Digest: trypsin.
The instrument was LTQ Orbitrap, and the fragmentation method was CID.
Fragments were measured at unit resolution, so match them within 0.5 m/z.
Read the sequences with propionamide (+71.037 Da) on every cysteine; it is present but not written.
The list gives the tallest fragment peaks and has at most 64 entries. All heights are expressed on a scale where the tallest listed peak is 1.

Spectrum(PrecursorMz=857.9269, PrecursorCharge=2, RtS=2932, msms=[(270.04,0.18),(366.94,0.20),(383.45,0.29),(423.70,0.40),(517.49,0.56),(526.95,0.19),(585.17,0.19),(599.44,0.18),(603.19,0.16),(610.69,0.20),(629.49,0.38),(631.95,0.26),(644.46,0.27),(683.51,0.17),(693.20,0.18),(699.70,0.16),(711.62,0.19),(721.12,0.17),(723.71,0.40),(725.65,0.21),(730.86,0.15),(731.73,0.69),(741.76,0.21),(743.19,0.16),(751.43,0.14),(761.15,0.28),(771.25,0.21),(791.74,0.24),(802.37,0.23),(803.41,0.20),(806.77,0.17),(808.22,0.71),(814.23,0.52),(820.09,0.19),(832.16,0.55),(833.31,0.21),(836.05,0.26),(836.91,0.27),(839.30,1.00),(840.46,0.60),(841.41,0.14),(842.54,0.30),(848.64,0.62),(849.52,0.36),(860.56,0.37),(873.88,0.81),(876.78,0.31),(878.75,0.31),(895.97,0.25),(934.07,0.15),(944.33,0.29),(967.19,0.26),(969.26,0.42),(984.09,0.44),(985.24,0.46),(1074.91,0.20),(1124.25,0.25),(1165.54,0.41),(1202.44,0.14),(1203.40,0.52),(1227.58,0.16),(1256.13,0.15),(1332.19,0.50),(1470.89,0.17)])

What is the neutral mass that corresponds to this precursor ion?
1713.839 Da, which is the difference m/z − 1.00728 multiplied by 2.

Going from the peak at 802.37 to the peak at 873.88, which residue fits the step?
Delta = 71.51; match: alanine (A) (residue mass 71.04).

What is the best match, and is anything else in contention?
VGLNEEEAAAQGYHVK, probability 99%

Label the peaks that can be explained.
{"y3 +HVK": 383.45, "y6 +QGY": 731.73, "y7 +A": 802.37, "y8 +A": 873.88, "y13++": 723.71, "b8": 842.54, "b7 or y14-H2O++": 771.25, "precursor-H2O++": 848.64}